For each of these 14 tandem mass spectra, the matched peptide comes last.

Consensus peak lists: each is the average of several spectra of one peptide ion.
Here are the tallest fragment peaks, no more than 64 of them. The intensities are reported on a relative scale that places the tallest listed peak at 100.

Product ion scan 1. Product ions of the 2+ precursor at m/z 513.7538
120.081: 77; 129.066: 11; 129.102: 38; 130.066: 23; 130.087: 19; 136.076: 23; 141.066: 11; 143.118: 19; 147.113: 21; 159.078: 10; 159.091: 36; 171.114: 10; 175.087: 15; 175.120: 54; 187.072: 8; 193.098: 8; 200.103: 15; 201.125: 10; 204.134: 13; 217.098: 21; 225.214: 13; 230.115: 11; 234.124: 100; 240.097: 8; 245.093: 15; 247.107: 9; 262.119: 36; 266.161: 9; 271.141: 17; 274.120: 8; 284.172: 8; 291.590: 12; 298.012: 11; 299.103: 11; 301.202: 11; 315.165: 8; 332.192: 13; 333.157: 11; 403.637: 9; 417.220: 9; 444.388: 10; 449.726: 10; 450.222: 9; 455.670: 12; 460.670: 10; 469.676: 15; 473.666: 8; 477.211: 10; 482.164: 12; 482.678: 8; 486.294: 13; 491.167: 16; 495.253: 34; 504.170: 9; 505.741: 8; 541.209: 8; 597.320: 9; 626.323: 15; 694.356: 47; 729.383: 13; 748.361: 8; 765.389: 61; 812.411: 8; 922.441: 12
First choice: NFAAQYQGK
P(correct): 0.99
Theoretical neutral mass: 1025.4930 Da
Fragment matches:
* 120.08 = imm F
* 129.10 = y1-H2O
* 130.09 = y1-NH3
* 136.08 = imm Y
* 147.11 = y1
* 200.10 = internal AQ
* 204.13 = y2
* 234.12 = a2
* 245.09 = b2-NH3
* 262.12 = b2
* 271.14 = internal AAQ
* 315.17 = y3-NH3
* 332.19 = y3
* 333.16 = b3
* 477.21 = internal QYQG
* 495.25 = y4
* 694.36 = y6
* 748.36 = y7-NH3
* 765.39 = y7

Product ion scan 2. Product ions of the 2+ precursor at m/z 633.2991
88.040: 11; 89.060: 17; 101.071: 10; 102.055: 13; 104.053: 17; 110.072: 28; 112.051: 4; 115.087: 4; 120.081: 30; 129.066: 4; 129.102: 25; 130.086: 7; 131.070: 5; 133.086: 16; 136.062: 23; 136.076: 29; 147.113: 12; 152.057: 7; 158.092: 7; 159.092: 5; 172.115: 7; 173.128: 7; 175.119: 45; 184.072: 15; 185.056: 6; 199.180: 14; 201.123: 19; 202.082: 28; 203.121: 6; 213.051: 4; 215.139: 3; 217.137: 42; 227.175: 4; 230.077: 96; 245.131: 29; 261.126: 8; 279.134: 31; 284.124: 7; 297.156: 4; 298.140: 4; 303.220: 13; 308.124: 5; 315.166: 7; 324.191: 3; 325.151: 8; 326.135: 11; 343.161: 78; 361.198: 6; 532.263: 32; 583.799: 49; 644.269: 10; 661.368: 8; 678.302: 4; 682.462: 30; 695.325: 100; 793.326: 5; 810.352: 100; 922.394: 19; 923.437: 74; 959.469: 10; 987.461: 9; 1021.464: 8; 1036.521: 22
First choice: NDLLDYGNWR
P(correct): 0.99
Theoretical neutral mass: 1264.5836 Da
Fragment matches:
* 88.04 = imm D
* 136.08 = imm Y
* 158.09 = y1-NH3
* 159.09 = imm W
* 175.12 = y1
* 199.18 = internal LL-CO
* 202.08 = a2
* 213.05 = b2-NH3
* 227.18 = internal LL
* 230.08 = b2
* 315.17 = a3
* 325.15 = b3-H2O
* 326.14 = b3-NH3
* 343.16 = b3
* 361.20 = y2
* 532.26 = y4
* 678.30 = y5-NH3
* 695.33 = y5
* 793.33 = y6-NH3
* 810.35 = y6
* 923.44 = y7
* 1036.52 = y8

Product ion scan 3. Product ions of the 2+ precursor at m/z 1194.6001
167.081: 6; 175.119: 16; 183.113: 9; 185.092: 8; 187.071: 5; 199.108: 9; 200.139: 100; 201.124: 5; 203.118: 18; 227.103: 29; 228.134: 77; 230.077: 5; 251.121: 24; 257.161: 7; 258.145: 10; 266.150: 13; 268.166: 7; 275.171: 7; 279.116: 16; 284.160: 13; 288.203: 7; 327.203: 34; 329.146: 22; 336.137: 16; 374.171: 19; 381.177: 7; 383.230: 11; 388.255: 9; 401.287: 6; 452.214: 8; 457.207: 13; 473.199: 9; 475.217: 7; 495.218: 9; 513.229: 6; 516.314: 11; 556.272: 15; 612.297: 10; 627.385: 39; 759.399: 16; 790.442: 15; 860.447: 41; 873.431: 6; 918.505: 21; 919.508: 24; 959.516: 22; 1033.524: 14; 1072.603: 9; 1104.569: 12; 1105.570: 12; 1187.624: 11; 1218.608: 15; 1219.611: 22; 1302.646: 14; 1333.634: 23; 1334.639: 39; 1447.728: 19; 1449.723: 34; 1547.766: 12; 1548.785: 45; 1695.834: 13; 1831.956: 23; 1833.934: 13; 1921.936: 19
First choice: NIVN(+0.98)DPSVVFDDIVTNEQIQK
P(correct): 0.99
Theoretical neutral mass: 2387.1856 Da
Fragment matches:
* 167.08 = internal PS-H2O
* 183.11 = internal VT-H2O
* 185.09 = internal PS
* 200.14 = a2
* 201.12 = internal VT
* 228.13 = b2
* 257.16 = y2-H2O
* 258.15 = y2-NH3
* 266.15 = internal PSV-H2O
* 275.17 = y2
* 284.16 = internal PSV
* 327.20 = b3
* 383.23 = internal PSVV
* 388.26 = y3
* 473.20 = internal TNEQ
* 516.31 = y4
* 759.40 = y6
* 860.45 = y7
* 959.52 = y8
* 1072.60 = y9
* 1187.62 = y10
* 1302.65 = y11
* 1449.72 = y12
* 1548.79 = y13
* 1831.96 = y16

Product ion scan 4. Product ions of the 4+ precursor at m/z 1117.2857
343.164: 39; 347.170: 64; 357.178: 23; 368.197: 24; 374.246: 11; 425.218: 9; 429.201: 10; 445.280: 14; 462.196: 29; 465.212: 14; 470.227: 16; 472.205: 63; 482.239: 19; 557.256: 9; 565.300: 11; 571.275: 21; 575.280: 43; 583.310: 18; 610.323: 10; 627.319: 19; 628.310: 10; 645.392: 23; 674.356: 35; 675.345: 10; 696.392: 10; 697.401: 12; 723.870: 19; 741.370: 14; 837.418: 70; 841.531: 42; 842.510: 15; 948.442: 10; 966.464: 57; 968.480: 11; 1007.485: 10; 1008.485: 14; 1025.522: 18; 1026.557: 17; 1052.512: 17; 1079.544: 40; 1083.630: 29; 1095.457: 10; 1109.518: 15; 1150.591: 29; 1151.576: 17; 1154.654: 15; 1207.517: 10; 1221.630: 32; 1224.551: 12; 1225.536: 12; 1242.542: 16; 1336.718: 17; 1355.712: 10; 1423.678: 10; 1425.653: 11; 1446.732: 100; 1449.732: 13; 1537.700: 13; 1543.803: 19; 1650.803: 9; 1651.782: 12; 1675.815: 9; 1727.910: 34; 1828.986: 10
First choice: NEISADGGSYTFPGSWQLAWVNQETPALPQAALEYVIDGDR
P(correct): 0.90
Theoretical neutral mass: 4465.1139 Da
Fragment matches:
* 347.17 = y3
* 357.18 = b3
* 368.20 = internal PQAA
* 462.20 = y4
* 575.28 = y5
* 610.32 = internal PQAALE
* 674.36 = y6
* 675.35 = y12(2+)
* 723.87 = y13(2+)
* 837.42 = y7
* 948.44 = y8-H2O
* 966.46 = y8
* 1079.54 = y9
* 1095.46 = b11
* 1150.59 = y10
* 1151.58 = y10 13C
* 1221.63 = y11
* 1224.55 = b12-H2O
* 1225.54 = b12-NH3
* 1242.54 = b12
* 1446.73 = y13
* 1727.91 = y16
* 1828.99 = y17

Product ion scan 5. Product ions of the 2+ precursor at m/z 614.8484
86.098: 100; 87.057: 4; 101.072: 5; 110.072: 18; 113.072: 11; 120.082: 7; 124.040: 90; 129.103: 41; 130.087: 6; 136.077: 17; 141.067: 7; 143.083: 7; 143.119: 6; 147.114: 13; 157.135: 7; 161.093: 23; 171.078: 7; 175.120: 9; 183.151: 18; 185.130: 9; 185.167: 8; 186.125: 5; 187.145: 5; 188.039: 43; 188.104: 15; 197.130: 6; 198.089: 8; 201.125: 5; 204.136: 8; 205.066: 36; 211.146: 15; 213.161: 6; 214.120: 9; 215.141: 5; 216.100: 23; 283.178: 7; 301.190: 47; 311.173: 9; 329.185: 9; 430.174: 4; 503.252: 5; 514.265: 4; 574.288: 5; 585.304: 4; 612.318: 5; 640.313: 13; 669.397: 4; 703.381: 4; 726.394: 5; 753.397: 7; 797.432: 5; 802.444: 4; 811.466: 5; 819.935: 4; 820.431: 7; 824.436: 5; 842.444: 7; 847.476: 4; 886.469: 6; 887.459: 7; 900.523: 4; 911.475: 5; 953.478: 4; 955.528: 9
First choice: NTLANAKELLAA
P(correct): 0.99
Theoretical neutral mass: 1227.6823 Da
Fragment matches:
* 86.10 = imm L/I
* 87.06 = a1
* 143.08 = y2-H2O
* 161.09 = y2
* 188.10 = a2
* 198.09 = b2-H2O
* 216.10 = b2
* 301.19 = a3
* 311.17 = b3-H2O
* 329.19 = b3
* 514.27 = b5
* 585.30 = b6
* 811.47 = y8-H2O
* 824.44 = b8-H2O
* 842.44 = b8
* 900.52 = y9
* 955.53 = b9

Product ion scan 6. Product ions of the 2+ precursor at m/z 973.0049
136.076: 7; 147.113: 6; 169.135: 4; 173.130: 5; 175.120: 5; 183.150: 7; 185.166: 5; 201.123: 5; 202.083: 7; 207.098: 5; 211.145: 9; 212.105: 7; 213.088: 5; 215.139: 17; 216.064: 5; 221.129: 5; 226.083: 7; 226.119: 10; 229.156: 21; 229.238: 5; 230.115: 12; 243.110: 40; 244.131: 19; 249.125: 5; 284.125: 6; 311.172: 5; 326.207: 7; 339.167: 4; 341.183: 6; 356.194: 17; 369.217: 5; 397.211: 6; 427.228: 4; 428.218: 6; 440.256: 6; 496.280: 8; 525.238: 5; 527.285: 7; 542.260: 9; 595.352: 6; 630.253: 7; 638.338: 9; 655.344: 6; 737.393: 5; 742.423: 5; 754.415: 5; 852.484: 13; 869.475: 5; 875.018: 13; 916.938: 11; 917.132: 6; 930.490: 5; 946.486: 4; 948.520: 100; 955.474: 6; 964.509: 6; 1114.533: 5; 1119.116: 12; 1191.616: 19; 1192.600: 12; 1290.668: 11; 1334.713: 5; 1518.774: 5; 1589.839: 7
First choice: NQIADLVGADPREIVFTS
P(correct): 0.90
Theoretical neutral mass: 1943.9953 Da
Fragment matches:
* 207.10 = y2
* 213.09 = internal DP
* 221.13 = internal FT-CO
* 226.08 = b2-NH3
* 243.11 = b2
* 249.13 = internal FT
* 284.13 = internal ADP
* 339.17 = b3-NH3
* 356.19 = b3
* 427.23 = b4
* 428.22 = internal QIAD
* 525.24 = b5-NH3
* 542.26 = b5
* 595.35 = internal PREIV
* 655.34 = b6
* 737.39 = b7-NH3
* 742.42 = internal PREIVF
* 754.42 = b7
* 930.49 = y8-H2O
* 948.52 = y8
* 964.51 = prec-NH3(2+)
* 1191.62 = y11
* 1192.60 = y11 13C
* 1290.67 = y12
* 1518.77 = y14
* 1589.84 = y15

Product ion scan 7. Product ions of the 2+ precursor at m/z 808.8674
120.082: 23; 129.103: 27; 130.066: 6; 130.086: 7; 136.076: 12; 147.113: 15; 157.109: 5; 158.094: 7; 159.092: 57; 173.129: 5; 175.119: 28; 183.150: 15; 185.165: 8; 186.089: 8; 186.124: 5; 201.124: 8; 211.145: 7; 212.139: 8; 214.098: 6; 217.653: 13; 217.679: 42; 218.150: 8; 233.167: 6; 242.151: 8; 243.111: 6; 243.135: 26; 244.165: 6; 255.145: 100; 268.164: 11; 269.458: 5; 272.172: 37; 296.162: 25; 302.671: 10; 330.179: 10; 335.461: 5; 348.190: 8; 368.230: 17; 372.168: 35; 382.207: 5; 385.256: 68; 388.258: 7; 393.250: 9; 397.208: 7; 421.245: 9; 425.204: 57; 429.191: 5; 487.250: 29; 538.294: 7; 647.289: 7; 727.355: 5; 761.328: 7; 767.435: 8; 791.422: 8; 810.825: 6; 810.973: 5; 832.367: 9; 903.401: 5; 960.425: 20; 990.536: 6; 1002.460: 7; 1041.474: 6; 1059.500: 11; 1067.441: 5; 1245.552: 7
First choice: NAWWVGAANC(+57.02)PGDAK
P(correct): 0.99
Theoretical neutral mass: 1615.7202 Da
Fragment matches:
* 129.10 = y1-H2O
* 130.09 = y1-NH3
* 147.11 = y1
* 158.09 = a2
* 159.09 = imm W
* 186.09 = b2
* 201.12 = y2-NH3
* 218.15 = y2
* 372.17 = b3
* 487.25 = y5
* 647.29 = y6
* 761.33 = y7
* 832.37 = y8
* 903.40 = y9
* 960.43 = y10
* 1041.47 = y11-H2O
* 1059.50 = y11
* 1245.55 = y12

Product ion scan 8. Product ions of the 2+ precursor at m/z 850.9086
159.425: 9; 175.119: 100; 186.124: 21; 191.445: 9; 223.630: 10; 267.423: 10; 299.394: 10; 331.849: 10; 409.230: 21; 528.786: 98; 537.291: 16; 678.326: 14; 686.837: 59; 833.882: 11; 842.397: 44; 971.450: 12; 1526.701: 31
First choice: NVDNSDSYLRQPHR
P(correct): 0.90
Theoretical neutral mass: 1699.8026 Da
Fragment matches:
* 175.12 = y1
* 186.12 = a2
* 409.23 = y3
* 528.79 = y8(2+)
* 537.29 = y4
* 678.33 = y11-NH3(2+)
* 686.84 = y11(2+)
* 842.40 = prec-NH3(2+)
* 1526.70 = b13

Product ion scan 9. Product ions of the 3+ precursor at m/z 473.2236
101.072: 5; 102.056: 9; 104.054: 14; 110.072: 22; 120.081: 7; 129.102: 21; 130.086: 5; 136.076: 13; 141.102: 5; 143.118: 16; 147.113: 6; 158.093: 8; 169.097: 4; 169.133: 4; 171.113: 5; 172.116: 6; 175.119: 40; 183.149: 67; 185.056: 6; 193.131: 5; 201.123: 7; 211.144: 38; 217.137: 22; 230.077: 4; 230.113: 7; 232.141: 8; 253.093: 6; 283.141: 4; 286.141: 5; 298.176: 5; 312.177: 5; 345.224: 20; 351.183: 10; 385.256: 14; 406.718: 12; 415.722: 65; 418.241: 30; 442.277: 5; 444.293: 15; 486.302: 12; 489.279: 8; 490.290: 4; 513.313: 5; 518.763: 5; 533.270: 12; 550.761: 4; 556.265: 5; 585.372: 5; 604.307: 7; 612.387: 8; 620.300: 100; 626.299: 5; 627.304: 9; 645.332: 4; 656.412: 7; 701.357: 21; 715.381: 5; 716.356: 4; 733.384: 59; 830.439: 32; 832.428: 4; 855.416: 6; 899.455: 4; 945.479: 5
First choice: MSVHDQEM(+15.99)VIGR
P(correct): 0.85
Runners-up: something else 0.15
Theoretical neutral mass: 1416.6490 Da
Fragment matches:
* 101.07 = imm Q
* 102.06 = imm E
* 104.05 = imm M
* 110.07 = imm H
* 158.09 = y1-NH3
* 175.12 = y1
* 232.14 = y2
* 345.22 = y3
* 444.29 = y4
* 518.76 = y9-CH4SO(2+)
* 550.76 = y9(2+)
* 899.46 = y8-CH4SO

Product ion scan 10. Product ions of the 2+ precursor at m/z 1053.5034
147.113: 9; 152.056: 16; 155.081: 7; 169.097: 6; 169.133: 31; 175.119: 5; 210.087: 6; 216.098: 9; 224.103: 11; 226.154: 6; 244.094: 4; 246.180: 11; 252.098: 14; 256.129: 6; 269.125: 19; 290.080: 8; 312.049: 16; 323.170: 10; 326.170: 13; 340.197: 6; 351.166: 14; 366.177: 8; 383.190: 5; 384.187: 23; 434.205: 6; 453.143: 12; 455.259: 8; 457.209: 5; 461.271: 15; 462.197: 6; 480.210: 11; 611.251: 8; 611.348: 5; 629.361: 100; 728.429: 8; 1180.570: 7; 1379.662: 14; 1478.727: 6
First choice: NGPVEMVAQC(+57.02)EYVPASQVK
P(correct): 0.99
Theoretical neutral mass: 2104.9922 Da
Fragment matches:
* 147.11 = y1
* 155.08 = internal GP
* 169.10 = internal PA
* 216.10 = internal SQ
* 246.18 = y2
* 252.10 = b3-NH3
* 256.13 = internal PAS
* 269.13 = b3
* 290.08 = internal C(+57.02)E
* 326.17 = internal PVE
* 351.17 = b4-NH3
* 383.19 = internal GPVE
* 384.19 = internal PASQ
* 453.14 = internal C(+57.02)EY
* 457.21 = internal PVEM
* 461.27 = y4
* 480.21 = b5-NH3
* 611.25 = b6-NH3
* 611.35 = y6-H2O
* 629.36 = y6
* 728.43 = y7
* 1180.57 = y10
* 1379.66 = y12
* 1478.73 = y13

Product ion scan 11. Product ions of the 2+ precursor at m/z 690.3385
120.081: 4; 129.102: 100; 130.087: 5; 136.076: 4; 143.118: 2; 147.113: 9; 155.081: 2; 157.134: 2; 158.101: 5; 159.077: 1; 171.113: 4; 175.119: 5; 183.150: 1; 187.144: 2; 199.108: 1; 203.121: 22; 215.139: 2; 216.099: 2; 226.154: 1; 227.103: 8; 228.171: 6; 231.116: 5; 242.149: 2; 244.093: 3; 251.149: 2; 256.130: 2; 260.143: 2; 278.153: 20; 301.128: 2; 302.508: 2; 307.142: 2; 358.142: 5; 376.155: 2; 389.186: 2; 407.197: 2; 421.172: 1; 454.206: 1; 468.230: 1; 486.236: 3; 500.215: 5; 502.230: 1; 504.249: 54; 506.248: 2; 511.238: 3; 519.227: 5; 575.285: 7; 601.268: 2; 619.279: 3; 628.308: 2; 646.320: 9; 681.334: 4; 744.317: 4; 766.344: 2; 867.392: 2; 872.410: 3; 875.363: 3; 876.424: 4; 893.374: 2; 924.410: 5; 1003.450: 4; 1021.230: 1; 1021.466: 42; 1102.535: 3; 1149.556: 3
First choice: MVKPGTFDPEMK
P(correct): 0.99
Theoretical neutral mass: 1378.6625 Da
Fragment matches:
* 120.08 = imm F
* 129.10 = y1-H2O
* 130.09 = y1-NH3
* 147.11 = y1
* 155.08 = internal PG
* 159.08 = internal GT
* 199.11 = internal PE-CO
* 203.12 = a2
* 226.15 = internal KP
* 227.10 = internal PE
* 228.17 = internal VK
* 231.12 = b2
* 256.13 = internal PGT
* 260.14 = y2-H2O
* 278.15 = y2
* 358.14 = internal PEM
* 389.19 = y3-H2O
* 407.20 = y3
* 421.17 = internal GTFD
* 486.24 = y4-H2O
* 502.23 = y9-H2O(2+)
* 504.25 = y4
* 511.24 = y9(2+)
* 575.29 = y10(2+)
* 601.27 = y5-H2O
* 619.28 = y5
* 681.33 = prec-H2O(2+)
* 766.34 = y6
* 867.39 = y7
* 876.42 = b8
* 924.41 = y8
* 1003.45 = y9-H2O
* 1021.47 = y9
* 1149.56 = y10

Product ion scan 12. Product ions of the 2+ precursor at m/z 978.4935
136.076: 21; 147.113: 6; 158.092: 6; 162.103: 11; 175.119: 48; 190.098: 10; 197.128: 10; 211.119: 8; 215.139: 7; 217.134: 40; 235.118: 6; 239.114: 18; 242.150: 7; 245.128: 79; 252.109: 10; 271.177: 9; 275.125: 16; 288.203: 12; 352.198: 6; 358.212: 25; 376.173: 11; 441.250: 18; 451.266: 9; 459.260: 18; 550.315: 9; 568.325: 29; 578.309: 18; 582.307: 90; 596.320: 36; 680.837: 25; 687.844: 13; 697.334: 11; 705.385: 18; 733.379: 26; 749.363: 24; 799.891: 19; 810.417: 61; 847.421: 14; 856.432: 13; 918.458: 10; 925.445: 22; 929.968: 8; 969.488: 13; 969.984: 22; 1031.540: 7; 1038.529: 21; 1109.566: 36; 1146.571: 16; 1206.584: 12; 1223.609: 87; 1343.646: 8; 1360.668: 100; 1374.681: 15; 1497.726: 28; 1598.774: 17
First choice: PFITHHNALDLDMYLR
P(correct): 0.99
Theoretical neutral mass: 1954.9724 Da
Fragment matches:
* 136.08 = imm Y
* 158.09 = y1-NH3
* 175.12 = y1
* 197.13 = internal IT-H2O
* 211.12 = internal TH-CO
* 215.14 = internal IT
* 217.13 = a2
* 239.11 = internal TH
* 245.13 = b2
* 252.11 = internal HN
* 271.18 = y2-NH3
* 275.13 = internal HH
* 288.20 = y2
* 352.20 = internal ITH
* 358.21 = b3
* 376.17 = internal THH
* 441.25 = b4-H2O
* 451.27 = y3
* 459.26 = b4
* 568.33 = a5
* 578.31 = b5-H2O
* 582.31 = y4
* 596.32 = b5
* 680.84 = y11(2+)
* 687.84 = b12(2+)
* 697.33 = y5
* 705.39 = a6
* 733.38 = b6
* 749.36 = y12(2+)
* 799.89 = y13(2+)
* 810.42 = y6
* 847.42 = b7
* 856.43 = y14(2+)
* 918.46 = b8
* 925.45 = y7
* 929.97 = y15(2+)
* 969.49 = prec-H2O(2+)
* 969.98 = prec-NH3(2+)
* 1031.54 = b9
* 1038.53 = y8
* 1109.57 = y9
* 1146.57 = b10
* 1206.58 = y10-NH3
* 1223.61 = y10
* 1343.65 = y11-NH3
* 1360.67 = y11
* 1374.68 = b12
* 1497.73 = y12
* 1598.77 = y13

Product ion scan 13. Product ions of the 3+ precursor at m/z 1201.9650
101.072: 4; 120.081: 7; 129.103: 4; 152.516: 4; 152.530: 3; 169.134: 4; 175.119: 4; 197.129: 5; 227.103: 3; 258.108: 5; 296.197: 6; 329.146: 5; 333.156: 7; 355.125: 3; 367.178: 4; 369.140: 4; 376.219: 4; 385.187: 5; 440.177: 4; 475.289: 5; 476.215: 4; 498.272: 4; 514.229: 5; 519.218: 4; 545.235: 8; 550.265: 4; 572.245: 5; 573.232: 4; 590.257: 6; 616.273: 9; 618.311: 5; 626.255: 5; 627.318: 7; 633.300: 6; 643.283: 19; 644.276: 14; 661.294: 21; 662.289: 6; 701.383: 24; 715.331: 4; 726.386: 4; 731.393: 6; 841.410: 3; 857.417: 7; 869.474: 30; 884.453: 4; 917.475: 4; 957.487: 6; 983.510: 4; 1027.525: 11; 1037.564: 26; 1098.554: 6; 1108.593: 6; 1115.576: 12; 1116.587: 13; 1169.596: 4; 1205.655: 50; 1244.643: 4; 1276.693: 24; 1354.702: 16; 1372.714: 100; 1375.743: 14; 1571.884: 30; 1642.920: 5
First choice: PDNGLLSLGVSYRFGQGEAAPVVAPAPAPAPEVQTK
P(correct): 0.90
Theoretical neutral mass: 3602.8733 Da
Fragment matches:
* 101.07 = imm Q
* 120.08 = imm F
* 129.10 = y1-H2O
* 169.13 = internal PV-CO
* 197.13 = internal PV
* 227.10 = internal PE
* 258.11 = internal GEA
* 296.20 = internal PVV
* 329.15 = internal GEAA
* 333.16 = internal FGQ
* 376.22 = y3
* 475.29 = y4
* 701.38 = y6
* 869.47 = y8
* 1037.56 = y10
* 1108.59 = y11
* 1116.59 = y23(2+)
* 1205.66 = y12
* 1276.69 = y13
* 1354.70 = b13-H2O
* 1372.71 = b13
* 1571.88 = y16
* 1642.92 = y17

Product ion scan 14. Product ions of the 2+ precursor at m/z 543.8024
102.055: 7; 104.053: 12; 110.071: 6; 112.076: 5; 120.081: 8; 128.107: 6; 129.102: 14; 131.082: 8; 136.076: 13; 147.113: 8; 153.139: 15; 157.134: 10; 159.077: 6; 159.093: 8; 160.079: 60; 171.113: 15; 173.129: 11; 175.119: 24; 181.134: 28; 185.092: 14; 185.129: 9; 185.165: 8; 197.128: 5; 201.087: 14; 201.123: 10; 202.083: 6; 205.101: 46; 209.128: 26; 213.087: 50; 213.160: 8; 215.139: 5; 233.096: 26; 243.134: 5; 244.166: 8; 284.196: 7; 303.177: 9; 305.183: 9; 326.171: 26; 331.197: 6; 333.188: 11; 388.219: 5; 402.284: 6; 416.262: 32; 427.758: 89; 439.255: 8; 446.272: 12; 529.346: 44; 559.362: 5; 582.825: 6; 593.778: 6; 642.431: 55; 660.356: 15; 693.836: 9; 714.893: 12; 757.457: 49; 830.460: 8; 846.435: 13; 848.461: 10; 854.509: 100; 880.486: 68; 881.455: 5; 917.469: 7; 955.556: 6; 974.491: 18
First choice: MTPDIILQR
P(correct): 0.99
Theoretical neutral mass: 1085.5903 Da
Fragment matches:
* 104.05 = imm M
* 175.12 = y1
* 185.09 = internal PD-CO
* 205.10 = a2
* 213.09 = internal PD
* 233.10 = b2
* 303.18 = y2
* 326.17 = internal PDI
* 416.26 = y3
* 427.76 = y7(2+)
* 439.26 = internal PDII
* 529.35 = y4
* 642.43 = y5
* 757.46 = y6
* 854.51 = y7
* 955.56 = y8

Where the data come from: Species: Escherichia coli. The peptide ions were fragmented by HCD.